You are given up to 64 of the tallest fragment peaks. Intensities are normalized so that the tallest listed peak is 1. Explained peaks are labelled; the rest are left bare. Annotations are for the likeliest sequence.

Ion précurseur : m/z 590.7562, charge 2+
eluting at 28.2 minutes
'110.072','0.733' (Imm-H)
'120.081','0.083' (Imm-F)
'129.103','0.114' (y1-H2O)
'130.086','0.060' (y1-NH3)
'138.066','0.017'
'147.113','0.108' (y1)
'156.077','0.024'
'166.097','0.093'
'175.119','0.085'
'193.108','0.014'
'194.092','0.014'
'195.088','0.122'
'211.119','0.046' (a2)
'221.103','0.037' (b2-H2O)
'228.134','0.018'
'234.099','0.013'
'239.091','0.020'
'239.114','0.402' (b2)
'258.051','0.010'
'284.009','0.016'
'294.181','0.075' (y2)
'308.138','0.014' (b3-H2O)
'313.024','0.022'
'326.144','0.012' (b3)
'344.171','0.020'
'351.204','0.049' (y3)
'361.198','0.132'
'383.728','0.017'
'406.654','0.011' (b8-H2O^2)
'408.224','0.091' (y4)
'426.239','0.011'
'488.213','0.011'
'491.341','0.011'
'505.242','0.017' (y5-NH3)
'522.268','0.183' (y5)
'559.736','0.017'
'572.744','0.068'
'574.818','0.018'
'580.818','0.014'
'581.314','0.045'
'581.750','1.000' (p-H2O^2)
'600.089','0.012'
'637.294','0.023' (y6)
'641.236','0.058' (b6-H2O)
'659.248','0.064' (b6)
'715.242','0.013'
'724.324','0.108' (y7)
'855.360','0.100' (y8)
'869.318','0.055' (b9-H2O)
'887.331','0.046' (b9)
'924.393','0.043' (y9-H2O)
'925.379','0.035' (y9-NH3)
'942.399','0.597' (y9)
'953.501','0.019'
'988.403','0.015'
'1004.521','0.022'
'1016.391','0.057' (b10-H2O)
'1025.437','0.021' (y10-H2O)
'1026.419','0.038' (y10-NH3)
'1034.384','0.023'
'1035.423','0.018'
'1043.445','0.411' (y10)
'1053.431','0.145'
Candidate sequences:
1) HTSMSDNGGFK 0.99
Mods: none
Molecular formula: C48H73N15O18S
Precursor error: -0.0 ppm
Share of listed intensity explained: 81%
From protein: U5 small nuclear ribonucleoprotein TSSC4 (TSSC4, Q9Y5U2)
Residues: 113-123
Taxon: Homo sapiens
Observed mass: 1179.498 Da
Order not fixed by the main ion series: none

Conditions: The analysed material came from Homo sapiens. Fragmentation: HCD.